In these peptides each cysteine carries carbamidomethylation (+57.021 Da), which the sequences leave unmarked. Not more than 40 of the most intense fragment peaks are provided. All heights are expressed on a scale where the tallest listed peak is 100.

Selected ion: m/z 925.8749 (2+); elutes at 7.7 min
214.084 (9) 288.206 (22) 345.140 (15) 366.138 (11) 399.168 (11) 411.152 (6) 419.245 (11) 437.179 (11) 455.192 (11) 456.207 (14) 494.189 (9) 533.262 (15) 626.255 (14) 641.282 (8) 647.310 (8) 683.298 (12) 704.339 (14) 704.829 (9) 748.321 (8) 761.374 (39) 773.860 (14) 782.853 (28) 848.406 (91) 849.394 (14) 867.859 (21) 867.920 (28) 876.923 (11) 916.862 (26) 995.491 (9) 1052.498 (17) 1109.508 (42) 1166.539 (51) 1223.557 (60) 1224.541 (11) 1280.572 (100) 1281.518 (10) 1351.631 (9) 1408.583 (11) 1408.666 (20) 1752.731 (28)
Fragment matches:
- y(2), 288.206
- b(4)-H3PO4, 345.140
- y(3), 419.245
- y(6), 704.339
- y(16)++, 704.829
- y(7), 761.374
- y(18)-H3PO4++, 782.853
- y(8), 848.406
- prec-H2O++, 916.862
- y(9), 995.491
- y(10), 1052.498
- y(11), 1109.508
- y(12), 1166.539
- y(13), 1223.557
- y(14), 1280.572
- y(15), 1351.631
- y(16), 1408.666
Best candidate: TSSS[+79.9663]GAGGGGGFSGGNNMLR
Match probability: 40%
Close rivals: TSS[+79.9663]SGAGGGGGFSGGNNMLR 40%; TS[+79.9663]SSGAGGGGGFSGGNNMLR 15%
Positional isomers that this scan does not fully resolve.
Neutral mass: 1849.735 Da

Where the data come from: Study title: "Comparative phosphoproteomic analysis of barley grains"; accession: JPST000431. Sample details: organism: Hordeum vulgare; material: seed embryo; extract: phosphopeptide enrichment (HAMMOC). Enzyme used for proteolysis: trypsin. Data acquired on TripleTOF 5600.